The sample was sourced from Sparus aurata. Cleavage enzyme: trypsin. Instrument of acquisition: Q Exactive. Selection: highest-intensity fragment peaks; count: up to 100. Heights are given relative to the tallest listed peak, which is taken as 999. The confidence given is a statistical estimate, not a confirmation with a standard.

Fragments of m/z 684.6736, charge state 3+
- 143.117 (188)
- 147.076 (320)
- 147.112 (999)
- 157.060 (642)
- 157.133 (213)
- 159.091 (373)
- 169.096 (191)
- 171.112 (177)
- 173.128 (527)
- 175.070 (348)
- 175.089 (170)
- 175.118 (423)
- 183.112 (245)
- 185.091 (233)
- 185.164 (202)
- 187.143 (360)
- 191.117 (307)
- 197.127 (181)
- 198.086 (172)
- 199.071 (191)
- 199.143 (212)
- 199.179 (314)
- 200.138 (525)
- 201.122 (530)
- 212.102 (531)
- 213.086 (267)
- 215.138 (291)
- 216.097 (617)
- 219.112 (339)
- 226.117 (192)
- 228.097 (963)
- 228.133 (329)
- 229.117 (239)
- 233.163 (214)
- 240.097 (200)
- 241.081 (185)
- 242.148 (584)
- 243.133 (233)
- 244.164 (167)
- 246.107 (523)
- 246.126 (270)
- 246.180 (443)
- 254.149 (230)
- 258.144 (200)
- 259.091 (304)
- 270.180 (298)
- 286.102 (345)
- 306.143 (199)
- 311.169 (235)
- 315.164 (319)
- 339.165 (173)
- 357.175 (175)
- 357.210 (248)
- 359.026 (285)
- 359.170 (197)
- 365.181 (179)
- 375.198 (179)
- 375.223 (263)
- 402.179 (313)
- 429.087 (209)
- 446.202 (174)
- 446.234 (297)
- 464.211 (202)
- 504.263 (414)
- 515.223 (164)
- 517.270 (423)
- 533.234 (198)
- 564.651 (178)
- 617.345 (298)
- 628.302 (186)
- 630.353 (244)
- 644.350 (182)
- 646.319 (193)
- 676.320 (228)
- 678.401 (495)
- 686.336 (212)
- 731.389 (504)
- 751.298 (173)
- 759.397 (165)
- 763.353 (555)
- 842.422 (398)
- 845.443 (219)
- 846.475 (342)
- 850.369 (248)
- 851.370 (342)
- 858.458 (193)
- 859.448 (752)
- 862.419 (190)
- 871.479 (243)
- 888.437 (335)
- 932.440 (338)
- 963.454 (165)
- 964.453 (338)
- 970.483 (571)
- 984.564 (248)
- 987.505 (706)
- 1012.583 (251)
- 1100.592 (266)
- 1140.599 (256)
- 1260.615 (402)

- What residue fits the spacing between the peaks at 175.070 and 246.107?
  The gap comes to 71.037. The residue that fits is alanine (A), residue mass 71.037.

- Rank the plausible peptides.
  SSAFASIQC[+57.0215]LQQNLEEVK
Probability: 99%

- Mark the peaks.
  147.112 -> y1, 246.180 -> y2, 375.223 -> y3, 504.263 -> y4, 617.345 -> y5, 731.389 -> y6, 859.448 -> y7, 987.505 -> y8, 1100.592 -> y9, 1260.615 -> y10, 175.070 -> b2, 246.107 -> b3, 464.211 -> b5, 357.210 -> y3-H2O, 842.422 -> y7-NH3, 970.483 -> y8-NH3, 157.060 -> b2-H2O, 228.097 -> b3-H2O, 446.202 -> b5-H2O, 533.234 -> b6-H2O, 646.319 -> b7-H2O, 147.076 -> a2, 306.143 -> int. SAF, 339.165 -> int. NLE-H2O, 357.175 -> int. NLE, 402.179 -> int. IQC[+57.0215]

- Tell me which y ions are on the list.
  y1, y2, y3, y4, y5, y6, y7, y8, y9 and y10.

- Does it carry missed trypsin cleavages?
  No.

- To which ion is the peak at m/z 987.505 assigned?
  Identity of m/z 987.505: y8 - the last 8 residues (QQNLEEVK), charge 1+.

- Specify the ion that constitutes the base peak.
  That peak, m/z 147.112, is y1: the last residue (K), charge 1+.